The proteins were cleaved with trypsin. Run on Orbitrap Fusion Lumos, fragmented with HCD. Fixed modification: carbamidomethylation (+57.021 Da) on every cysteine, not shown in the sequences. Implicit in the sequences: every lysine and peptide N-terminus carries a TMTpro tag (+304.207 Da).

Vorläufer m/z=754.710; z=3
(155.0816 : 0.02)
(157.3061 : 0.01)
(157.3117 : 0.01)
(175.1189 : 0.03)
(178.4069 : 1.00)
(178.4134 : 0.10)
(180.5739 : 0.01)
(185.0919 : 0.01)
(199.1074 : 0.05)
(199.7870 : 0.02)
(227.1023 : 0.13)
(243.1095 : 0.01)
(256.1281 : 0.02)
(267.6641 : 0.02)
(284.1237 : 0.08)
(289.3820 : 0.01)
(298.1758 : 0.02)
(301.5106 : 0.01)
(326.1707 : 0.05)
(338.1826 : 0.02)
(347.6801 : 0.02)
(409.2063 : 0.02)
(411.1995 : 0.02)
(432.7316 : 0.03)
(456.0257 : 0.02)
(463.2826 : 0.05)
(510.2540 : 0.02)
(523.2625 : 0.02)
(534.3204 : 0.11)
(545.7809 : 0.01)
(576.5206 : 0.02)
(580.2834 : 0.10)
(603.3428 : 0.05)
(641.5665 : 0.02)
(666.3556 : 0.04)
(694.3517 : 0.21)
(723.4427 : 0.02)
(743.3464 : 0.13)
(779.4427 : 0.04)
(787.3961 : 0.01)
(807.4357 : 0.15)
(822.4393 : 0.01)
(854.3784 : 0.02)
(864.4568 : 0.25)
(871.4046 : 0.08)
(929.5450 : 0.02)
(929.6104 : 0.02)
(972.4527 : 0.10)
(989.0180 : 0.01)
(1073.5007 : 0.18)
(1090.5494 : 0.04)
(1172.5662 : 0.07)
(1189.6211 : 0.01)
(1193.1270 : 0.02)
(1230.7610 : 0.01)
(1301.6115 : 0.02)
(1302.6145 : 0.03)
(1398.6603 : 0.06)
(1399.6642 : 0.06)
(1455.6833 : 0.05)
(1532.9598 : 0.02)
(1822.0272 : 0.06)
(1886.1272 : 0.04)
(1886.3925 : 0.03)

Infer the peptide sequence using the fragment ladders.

Precursor neutral mass is 2261.108 Da (m/z 754.710, charge state 3+).

The y ions, taken from the C-terminus, build up from water plus a proton (19.018):
y1 175.1189: +156.1011 = R
y2 338.1826: +163.0637 = Y
y4 523.2625: +185.0799 = perhaps A + N, or G + Q (order unknown)
y5 580.2834: +57.0209 = G
y6 743.3464: +163.0630 = Y
y7 871.4046: +128.0582 = Q
y8 972.4527: +101.0481 = T
y9 1073.5007: +101.0480 = T
y10 1172.5662: +99.0655 = V
y11 1301.6115: +129.0453 = E
y12 1398.6603: +97.0488 = P
y13 1455.6833: +57.0230 = G
How far from the last y ion to MH+? 806.43 = residues not identified by this step

Take a proton (1.007) as the start and read the b series from the N-terminus:
b2 463.2826: +462.2753 = perhaps A + S, or G + T, after taking off the terminal +304.21 (order unknown)
b3 534.3204: +71.0378 = A
b4 694.3517: +160.0313 = C(+57.02)
b5 807.4357: +113.0840 = L/I
b6 864.4568: +57.0211 = G
b8 1090.5494: +226.0926 = perhaps E + P (order unknown)
b9 1189.6211: +99.0717 = V

Combined: [462.2753]ACLGPEVTTQYG[185.0799]YR. These steps give only the mass of each gap. Mass does not tell L from I, so L stands for either.

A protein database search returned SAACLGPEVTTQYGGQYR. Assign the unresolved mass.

462.2753 Da is [+304.2071]-SA, whose residues add up to 462.276.
185.0799 Da is GQ, whose residues add up to 185.080.
The whole peptide comes to 2261.107 Da, against 2261.108 measured.

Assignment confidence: very high, 99%
Identified fragments:
mz,ion
155.08,internal-GP
175.12,y1
199.11,internal-PE-CO
227.10,internal-PE
243.11,internal-GGQ
284.12,internal-GPE
326.17,internal-PEV
338.18,y2
463.28,b2
523.26,y4
534.32,b3
580.28,y5
666.36,a4
694.35,b4
743.35,y6
779.44,a5
807.44,b5
854.38,y7-NH3
864.46,b6
871.40,y7
972.45,y8
1073.50,y9
1090.55,b8
1172.57,y10
1189.62,b9
1301.61,y11
1398.66,y12
1399.66,y12 13C
1455.68,y13